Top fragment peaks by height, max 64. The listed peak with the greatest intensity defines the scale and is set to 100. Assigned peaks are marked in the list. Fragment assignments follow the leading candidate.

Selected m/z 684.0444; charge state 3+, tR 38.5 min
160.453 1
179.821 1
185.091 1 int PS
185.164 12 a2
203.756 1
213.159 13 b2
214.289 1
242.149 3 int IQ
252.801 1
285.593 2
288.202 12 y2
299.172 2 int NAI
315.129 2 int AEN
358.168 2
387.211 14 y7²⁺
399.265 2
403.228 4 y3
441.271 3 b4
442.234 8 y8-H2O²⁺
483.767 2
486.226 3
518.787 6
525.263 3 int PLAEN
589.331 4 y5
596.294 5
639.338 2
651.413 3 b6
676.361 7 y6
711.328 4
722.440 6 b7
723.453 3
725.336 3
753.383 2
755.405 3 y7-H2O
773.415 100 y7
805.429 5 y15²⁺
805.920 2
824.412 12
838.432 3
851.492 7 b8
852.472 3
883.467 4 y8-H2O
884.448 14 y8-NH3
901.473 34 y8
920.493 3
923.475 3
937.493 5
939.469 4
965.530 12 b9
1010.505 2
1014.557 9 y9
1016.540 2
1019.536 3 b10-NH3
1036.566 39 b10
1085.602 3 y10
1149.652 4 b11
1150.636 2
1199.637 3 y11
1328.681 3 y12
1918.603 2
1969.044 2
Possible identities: {"VIIDPLAENAIQPSSVDLR": "very strong, 99%"}
Calculated monoisotopic mass: 2049.1106 Da; Intensity explained: 80%; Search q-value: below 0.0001; Protein: dCTP deaminase, dUMP-forming (dcd, A0A0D8FW78); Protein positions: 17-35; Protein's organism: Ferrimicrobium acidiphilum; Neutral mass: 2049.111 Da

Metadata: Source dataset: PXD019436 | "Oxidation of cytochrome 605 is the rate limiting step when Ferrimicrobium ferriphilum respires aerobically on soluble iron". The origin of the sample is Ferrimicrobium acidiphilum DSM 19497. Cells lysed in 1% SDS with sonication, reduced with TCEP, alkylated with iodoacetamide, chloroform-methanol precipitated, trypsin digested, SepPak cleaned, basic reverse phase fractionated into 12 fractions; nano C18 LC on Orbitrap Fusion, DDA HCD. Protease: trypsin. The fragmentation method was HCD, and the measurements were made on Orbitrap Fusion.